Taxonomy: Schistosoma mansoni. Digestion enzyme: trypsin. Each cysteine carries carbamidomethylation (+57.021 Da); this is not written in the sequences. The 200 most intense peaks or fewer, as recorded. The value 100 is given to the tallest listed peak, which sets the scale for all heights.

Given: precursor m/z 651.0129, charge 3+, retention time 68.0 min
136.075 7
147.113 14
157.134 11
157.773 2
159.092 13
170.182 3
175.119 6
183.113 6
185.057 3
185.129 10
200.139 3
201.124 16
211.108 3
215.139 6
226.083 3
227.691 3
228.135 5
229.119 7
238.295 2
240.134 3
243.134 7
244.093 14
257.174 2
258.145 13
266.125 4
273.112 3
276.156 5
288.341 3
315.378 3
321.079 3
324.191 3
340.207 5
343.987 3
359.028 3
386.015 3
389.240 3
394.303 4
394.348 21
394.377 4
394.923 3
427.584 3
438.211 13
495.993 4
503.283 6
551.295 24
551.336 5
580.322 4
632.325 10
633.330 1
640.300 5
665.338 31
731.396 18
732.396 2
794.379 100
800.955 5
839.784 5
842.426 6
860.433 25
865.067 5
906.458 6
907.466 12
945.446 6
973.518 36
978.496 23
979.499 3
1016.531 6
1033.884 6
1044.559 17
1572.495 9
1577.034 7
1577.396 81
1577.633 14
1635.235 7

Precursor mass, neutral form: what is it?
A neutral mass of 1950.017 Da follows from (m/z − 1.00728) × 3.

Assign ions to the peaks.
794.379: b7
973.518: y8
665.338: b6
860.433: y7
551.295: b5
978.496: b9
731.396: y6
1044.559: y9
201.124: internal-EV-CO
244.093: internal-NE
147.113: y1
438.211: b4
258.145: y2-H2O
907.466: b8
157.134: internal-AL-CO
185.129: internal-AL
632.325: y5
229.119: internal-EV
243.134: internal-EL
215.139: internal-EL-CO
842.426: y7-H2O
503.283: y4
228.135: internal-LN
276.156: y2
266.125: b2
226.083: internal-NE-H2O
389.240: y3
211.108: internal-EV-H2O
200.139: internal-LN-CO
979.499: b9 isotope
732.396: y6 isotope
633.330: y5 isotope

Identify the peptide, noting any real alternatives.
HQTALNELALEVENLQ[Deamidated]K (98%)